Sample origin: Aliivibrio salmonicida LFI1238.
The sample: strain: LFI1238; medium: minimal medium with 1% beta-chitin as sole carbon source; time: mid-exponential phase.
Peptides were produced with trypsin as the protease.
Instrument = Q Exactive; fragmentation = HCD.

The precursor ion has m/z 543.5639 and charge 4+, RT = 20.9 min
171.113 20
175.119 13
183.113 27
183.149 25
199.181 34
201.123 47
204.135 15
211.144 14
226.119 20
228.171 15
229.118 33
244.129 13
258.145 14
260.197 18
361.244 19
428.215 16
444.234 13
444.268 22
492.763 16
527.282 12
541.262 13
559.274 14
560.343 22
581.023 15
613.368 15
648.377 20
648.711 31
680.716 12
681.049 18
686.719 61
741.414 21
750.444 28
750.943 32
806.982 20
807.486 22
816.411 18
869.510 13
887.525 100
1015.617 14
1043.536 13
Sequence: IDSDKLSGLQVKPSDKVTIK (prob. 0.99)
Modifications: none
Molecular formula: C95H167N25O32
Calculated mass: 2170.2209 Da
Precursor error: +2.6 ppm
Intensity explained: 71%
Backbone bonds with an ion: 10 of 19
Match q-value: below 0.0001
Taxon: Aliivibrio salmonicida
Neutral mass: 2170.226 Da
Residues the ladder does not order: S3-D4, S7-G8, L9-V11, P13-V17, I19-K20
Ion assignments:
171.113 20 int GL
175.119 13 none
183.113 27 none
183.149 25 none
199.181 34 none
201.123 47 a2
204.135 15 none
211.144 14 none
226.119 20 none
228.171 15 int VK
229.118 33 b2
244.129 13 int DK
258.145 14 int LSG
260.197 18 y2
361.244 19 y3
428.215 16 int KPSD
444.234 13 none
444.268 22 y8++
492.763 16 none
527.282 12 int PSDKV
541.262 13 b5-H2O
559.274 14 b5
560.343 22 none
581.023 15 y16+++
613.368 15 y11-NH3++
648.377 20 y18+++
648.711 31 y18+++ 13C
680.716 12 none
681.049 18 none
686.719 61 y19+++
741.414 21 none
750.444 28 y14++
750.943 32 y14++ 13C
806.982 20 y15++
807.486 22 y15++ 13C
816.411 18 b8
869.510 13 y8-H2O
887.525 100 y8
1015.617 14 y9
1043.536 13 none